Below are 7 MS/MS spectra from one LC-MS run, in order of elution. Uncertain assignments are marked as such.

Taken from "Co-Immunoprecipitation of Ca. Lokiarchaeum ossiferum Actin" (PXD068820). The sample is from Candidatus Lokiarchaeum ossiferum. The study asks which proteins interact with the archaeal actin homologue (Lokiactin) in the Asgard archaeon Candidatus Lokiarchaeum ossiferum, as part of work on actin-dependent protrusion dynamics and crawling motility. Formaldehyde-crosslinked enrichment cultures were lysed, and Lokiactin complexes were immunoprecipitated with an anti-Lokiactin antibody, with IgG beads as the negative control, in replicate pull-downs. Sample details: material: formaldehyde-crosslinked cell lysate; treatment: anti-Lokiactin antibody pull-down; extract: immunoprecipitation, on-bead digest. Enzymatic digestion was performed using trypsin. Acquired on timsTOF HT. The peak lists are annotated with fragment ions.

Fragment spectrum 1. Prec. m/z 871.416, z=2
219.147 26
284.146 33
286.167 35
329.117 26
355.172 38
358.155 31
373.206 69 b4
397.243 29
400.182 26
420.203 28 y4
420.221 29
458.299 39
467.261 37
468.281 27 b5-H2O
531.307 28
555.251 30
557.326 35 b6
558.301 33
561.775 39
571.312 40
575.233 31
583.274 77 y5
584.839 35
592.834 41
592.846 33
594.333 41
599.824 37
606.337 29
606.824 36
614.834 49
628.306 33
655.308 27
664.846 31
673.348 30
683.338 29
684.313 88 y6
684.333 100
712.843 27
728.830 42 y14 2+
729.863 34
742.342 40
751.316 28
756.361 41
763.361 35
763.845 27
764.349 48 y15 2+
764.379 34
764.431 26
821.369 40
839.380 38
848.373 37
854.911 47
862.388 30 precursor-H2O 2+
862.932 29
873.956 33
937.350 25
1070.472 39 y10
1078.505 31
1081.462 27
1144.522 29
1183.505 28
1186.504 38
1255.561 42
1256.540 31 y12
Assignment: TLASIADN[Deamidated]GDVTYN[Deamidated]GTK (prob. 85%)

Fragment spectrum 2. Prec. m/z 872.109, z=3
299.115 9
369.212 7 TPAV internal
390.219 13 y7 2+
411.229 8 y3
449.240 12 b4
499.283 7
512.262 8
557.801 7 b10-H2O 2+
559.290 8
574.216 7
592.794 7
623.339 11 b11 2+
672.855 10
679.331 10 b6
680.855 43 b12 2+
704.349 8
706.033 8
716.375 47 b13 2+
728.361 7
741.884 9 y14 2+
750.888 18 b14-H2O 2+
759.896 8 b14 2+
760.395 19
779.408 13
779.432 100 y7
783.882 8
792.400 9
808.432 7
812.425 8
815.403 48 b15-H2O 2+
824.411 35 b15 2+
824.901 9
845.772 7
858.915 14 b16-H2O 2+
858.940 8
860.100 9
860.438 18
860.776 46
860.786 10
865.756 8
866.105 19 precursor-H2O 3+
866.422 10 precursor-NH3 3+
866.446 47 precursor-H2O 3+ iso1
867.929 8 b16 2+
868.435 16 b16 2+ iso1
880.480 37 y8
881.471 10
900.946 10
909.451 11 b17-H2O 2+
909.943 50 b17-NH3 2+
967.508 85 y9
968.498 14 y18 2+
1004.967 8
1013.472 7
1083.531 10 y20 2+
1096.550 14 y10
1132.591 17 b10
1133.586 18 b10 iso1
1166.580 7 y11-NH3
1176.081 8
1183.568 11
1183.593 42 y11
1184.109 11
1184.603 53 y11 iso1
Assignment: TFTVTEKPEVIDASESTPAVTTYK (prob. 75%)

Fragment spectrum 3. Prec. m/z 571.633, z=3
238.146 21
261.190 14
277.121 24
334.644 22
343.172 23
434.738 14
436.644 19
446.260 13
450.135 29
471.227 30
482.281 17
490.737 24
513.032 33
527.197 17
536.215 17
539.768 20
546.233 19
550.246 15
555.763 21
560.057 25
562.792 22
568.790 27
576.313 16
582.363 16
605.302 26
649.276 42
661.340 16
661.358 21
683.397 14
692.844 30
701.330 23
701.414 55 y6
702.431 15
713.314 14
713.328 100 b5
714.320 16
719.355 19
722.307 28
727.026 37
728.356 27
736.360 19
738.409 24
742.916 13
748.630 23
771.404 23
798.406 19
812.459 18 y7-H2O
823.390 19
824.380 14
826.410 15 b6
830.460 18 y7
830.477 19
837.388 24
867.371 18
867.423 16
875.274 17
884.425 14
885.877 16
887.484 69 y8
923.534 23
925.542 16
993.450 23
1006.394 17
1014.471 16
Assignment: TREYYIGEEALQLK (prob. 75%)

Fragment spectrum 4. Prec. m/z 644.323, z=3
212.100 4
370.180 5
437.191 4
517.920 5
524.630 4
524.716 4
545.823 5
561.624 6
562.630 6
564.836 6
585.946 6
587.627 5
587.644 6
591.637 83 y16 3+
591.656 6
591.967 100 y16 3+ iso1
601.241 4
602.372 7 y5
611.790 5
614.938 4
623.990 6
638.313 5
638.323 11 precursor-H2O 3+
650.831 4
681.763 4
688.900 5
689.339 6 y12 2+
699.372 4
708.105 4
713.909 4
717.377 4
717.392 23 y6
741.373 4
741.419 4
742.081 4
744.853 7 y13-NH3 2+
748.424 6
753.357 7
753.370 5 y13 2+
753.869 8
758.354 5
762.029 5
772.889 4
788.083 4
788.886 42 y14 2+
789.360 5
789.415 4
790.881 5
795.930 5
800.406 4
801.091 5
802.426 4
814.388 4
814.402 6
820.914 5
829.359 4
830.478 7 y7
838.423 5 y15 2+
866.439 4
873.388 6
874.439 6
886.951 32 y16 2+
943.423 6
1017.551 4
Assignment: GTPVAQMTEDAIDGERLK (prob. 90%)

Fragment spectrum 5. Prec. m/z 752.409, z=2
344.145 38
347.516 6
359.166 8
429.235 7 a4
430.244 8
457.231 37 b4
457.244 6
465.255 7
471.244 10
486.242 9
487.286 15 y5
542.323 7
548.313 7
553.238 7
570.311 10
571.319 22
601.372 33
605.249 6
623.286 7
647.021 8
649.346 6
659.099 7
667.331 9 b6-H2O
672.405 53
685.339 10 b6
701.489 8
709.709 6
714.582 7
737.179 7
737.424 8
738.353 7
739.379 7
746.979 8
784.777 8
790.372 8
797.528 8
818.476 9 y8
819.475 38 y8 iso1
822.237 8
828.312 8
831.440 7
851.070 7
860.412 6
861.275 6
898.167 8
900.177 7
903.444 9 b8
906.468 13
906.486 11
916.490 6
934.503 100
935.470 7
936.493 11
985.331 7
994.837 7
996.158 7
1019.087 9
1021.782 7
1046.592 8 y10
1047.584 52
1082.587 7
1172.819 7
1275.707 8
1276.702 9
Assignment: EIDVDIAFLPVSGK picked at isotope +1 (prob. 35%)

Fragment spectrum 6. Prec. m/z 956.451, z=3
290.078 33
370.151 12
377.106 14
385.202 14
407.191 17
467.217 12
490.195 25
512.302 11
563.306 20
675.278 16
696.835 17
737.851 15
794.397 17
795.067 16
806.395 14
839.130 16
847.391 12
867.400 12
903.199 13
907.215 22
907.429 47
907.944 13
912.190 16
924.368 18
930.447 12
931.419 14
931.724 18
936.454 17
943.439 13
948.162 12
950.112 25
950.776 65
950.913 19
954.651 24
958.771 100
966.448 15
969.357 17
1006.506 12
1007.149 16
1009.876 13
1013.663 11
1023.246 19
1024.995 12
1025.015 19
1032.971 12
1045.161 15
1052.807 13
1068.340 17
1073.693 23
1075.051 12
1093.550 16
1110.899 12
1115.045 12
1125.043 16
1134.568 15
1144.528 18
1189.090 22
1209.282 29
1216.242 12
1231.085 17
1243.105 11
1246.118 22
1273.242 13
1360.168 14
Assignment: no confident match

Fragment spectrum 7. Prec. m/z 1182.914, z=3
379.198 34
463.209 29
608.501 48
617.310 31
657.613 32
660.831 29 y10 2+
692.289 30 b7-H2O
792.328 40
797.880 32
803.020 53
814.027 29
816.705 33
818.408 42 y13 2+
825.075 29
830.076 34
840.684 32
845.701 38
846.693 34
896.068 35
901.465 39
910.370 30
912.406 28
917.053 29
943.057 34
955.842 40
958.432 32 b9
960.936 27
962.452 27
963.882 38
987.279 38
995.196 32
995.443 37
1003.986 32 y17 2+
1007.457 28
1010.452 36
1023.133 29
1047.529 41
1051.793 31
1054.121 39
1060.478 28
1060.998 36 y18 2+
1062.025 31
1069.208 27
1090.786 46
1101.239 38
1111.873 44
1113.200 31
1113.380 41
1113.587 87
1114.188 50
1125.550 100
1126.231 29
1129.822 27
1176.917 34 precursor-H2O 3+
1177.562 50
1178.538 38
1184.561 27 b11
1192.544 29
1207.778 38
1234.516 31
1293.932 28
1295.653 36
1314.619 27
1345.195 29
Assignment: ATYATSDFTLLELNNAAN[Deamidated]PAFNLFWAGWDRR (prob. 30%) / ATYATSDFTLLELNN[Deamidated]AANPAFNLFWAGWDRR (prob. 15%) / ATYATSDFTLLELNNAANPAFNLFWAGWDRR picked at isotope +1 (prob. 5%)